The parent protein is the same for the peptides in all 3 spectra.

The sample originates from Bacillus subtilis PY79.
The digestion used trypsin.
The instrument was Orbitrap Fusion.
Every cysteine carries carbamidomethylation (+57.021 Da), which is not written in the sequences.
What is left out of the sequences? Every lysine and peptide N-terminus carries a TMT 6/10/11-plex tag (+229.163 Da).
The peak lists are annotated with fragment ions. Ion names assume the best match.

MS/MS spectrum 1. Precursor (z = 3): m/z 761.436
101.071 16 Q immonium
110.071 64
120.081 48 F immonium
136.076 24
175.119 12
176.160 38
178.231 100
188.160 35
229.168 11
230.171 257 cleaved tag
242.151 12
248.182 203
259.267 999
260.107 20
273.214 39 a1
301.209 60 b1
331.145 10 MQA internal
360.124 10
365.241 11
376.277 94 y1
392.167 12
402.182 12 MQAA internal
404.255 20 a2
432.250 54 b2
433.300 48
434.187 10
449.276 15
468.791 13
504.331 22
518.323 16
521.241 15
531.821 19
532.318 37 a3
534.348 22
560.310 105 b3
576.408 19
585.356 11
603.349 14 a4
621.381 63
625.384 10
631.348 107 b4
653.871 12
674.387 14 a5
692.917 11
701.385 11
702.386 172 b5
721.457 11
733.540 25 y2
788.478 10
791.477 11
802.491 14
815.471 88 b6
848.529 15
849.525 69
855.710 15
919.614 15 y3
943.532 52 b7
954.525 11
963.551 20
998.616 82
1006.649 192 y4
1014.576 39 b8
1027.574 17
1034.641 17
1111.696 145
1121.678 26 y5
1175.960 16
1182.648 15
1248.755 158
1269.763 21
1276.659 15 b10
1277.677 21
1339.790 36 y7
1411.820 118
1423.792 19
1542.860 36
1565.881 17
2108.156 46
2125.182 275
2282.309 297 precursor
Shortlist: {"AMQAALQAFDSWKK": "near certain, 99%"}

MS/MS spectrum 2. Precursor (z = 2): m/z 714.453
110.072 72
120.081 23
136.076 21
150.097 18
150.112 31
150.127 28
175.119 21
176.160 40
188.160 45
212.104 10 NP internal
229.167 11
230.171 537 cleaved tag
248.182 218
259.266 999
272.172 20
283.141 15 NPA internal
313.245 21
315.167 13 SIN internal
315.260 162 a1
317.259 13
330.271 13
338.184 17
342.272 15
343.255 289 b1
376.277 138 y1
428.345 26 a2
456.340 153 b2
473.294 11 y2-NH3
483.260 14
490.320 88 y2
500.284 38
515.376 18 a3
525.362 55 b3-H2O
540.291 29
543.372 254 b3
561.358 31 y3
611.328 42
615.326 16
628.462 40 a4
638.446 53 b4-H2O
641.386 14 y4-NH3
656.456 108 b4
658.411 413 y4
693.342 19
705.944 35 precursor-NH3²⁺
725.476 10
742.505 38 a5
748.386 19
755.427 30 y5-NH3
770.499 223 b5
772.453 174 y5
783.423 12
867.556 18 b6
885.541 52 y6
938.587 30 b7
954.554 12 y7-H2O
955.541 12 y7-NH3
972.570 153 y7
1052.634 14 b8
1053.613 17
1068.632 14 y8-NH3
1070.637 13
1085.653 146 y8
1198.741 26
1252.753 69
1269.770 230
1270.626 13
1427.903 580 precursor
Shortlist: {"IISINPANK": "near certain, 99%"}

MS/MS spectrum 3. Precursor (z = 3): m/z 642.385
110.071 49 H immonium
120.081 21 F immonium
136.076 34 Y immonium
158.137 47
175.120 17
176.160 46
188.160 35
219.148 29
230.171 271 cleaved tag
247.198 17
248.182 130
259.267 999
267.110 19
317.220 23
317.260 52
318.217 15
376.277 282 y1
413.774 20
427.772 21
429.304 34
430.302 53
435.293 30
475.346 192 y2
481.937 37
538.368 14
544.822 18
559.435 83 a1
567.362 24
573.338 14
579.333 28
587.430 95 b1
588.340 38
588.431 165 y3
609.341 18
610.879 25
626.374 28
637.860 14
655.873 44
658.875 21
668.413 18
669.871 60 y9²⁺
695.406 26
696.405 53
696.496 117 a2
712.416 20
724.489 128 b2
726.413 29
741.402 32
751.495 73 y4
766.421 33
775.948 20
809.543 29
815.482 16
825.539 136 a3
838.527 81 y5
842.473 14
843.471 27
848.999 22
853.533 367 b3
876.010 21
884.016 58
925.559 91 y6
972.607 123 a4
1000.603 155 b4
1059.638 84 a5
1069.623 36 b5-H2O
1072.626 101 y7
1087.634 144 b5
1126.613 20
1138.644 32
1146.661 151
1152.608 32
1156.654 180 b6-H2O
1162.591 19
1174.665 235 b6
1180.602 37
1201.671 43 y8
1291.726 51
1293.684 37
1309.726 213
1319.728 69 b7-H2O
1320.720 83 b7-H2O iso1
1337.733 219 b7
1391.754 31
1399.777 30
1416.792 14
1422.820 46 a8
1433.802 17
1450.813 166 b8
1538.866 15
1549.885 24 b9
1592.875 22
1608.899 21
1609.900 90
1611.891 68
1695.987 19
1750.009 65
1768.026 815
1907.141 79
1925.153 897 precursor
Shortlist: {"KHEFSSYLVK": "near certain, 99%"}

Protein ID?
1-pyrroline-5-carboxylate dehydrogenase (rocA, P39634).

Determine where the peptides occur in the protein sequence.
IISINPANK (52-60), AMQAALQAFDSWKK (78-91), KHEFSSYLVK (112-121).

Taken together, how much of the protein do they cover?
The peptides include 33 of the 515 residues of the protein (6%).